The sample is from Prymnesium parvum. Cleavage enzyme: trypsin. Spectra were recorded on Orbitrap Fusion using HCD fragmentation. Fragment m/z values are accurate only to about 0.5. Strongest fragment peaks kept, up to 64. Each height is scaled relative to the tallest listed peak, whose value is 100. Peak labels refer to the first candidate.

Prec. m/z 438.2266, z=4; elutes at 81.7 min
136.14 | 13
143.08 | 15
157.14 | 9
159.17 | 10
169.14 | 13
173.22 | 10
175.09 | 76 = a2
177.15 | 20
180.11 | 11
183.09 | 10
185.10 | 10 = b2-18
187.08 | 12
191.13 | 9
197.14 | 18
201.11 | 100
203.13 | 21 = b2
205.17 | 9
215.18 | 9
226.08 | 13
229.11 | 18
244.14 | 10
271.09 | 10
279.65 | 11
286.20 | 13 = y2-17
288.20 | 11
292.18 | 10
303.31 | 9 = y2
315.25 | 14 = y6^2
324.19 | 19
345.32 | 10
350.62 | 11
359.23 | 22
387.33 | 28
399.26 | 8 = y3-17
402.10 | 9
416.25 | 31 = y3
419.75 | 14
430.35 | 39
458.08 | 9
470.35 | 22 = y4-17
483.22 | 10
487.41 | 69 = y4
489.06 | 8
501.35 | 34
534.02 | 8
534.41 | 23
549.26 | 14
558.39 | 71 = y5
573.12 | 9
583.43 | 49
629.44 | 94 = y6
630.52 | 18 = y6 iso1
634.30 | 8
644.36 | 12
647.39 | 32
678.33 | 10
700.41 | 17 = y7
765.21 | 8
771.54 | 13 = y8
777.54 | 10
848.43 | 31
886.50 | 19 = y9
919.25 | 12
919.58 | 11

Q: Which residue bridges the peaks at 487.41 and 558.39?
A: The distance between the peaks is 70.98, which fits the residue mass of alanine (A), 71.04.

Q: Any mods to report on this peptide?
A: The answer is no.

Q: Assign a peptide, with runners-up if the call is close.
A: MAGFDKDVDAAAAALRK (0.99)

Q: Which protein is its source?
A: Plasma membrane ATPase (AB1Y20_014485, A0AB34IDV0), residues 375 to 391.

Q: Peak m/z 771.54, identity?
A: m/z 771.54: y8, the last 8 residues (AAAAALRK), charge 1+.